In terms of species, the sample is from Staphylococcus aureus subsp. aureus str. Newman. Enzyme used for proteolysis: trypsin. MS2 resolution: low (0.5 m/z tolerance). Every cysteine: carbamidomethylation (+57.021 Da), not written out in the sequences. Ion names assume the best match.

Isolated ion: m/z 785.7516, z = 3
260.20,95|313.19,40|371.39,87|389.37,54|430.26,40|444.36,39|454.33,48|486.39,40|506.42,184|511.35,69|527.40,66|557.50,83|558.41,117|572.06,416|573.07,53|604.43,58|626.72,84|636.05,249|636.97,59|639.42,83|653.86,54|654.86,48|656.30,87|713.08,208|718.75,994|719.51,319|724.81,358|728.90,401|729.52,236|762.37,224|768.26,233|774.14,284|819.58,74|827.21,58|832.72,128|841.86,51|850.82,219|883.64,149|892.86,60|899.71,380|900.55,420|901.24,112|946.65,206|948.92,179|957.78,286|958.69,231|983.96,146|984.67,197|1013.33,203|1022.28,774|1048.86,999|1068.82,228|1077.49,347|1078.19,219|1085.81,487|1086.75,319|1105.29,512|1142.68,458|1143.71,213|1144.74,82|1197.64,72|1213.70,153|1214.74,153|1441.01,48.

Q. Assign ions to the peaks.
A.
260.20,y2 +IK
389.37,y3 +E
832.72,y7
946.65,y8 +N
572.06,y10++ +PV
636.05,y11++ +K
728.90,y13++ +GE
850.82,y15++ +KD
957.78,y17++ +DV
1022.28,y18++ +E
724.81,y19+++ +Q
313.19,b3 +ALQ
557.50,b5 +ED
899.71,b8 +VKD
1085.81,b10 +GE
1213.70,b11 +K
1048.86,b19++
1105.29,b20++ +I
371.39,y3-H2O
1013.33,y18-H2O++
639.42,b6-NH3
656.30,b12++ or b6
762.37,y20+++ or b14++
1142.68,y10 or y20++
1086.75,b10 isotope

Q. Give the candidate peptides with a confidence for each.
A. ALQEDVKDGEKPVNLSKDEIK
Assignment confidence: firm, 99%

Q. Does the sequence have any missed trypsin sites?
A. 2, located after K7 and K17.

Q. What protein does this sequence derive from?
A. Lipoprotein (NWMN_0428, A0A0H3K722), residues 252 to 272.

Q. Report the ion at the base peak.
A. The peak at m/z 1048.86 is b19++: the first 19 residues (ALQEDVKDGEKPVNLSKDE), charge 2+.

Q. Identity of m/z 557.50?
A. The ion at m/z 557.50 is b5, corresponding to the first 5 residues (ALQED), charge 1+.